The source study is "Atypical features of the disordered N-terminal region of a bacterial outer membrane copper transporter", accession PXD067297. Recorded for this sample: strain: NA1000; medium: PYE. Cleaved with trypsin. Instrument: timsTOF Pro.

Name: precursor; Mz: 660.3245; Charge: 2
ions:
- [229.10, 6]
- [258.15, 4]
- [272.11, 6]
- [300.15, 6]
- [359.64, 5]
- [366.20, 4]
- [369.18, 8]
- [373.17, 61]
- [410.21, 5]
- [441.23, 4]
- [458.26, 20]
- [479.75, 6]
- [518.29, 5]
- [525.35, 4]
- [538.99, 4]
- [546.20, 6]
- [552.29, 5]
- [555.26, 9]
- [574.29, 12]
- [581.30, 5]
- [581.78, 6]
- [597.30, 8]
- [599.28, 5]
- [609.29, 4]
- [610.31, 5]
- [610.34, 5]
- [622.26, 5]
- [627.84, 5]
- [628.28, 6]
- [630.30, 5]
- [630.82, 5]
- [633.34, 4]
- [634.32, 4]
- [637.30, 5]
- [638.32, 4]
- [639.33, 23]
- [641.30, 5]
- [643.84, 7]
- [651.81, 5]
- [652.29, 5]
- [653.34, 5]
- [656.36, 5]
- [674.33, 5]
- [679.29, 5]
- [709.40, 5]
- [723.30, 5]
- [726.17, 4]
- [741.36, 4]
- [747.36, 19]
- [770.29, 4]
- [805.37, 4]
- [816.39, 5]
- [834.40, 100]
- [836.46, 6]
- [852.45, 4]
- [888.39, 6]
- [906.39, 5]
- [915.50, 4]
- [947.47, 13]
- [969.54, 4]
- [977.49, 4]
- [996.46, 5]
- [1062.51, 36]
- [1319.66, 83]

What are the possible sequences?
TGVDISNDTLER
Estimated probability: 99%

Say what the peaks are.
mz,ion
834.40,y(7)
373.17,b(4)
1062.51,y(9)
747.36,y(6)
947.47,y(8)
581.30,y(10)++
651.81,prec-NH3++
816.39,y(7)-H2O
518.29,y(4)
258.15,b(3)

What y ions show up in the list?
y4, y6, y7, y8, y9 and y10.

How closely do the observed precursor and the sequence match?
The calculated value is m/z 660.3255, and the resulting error is -1.5 ppm.

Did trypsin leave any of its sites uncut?
No, none.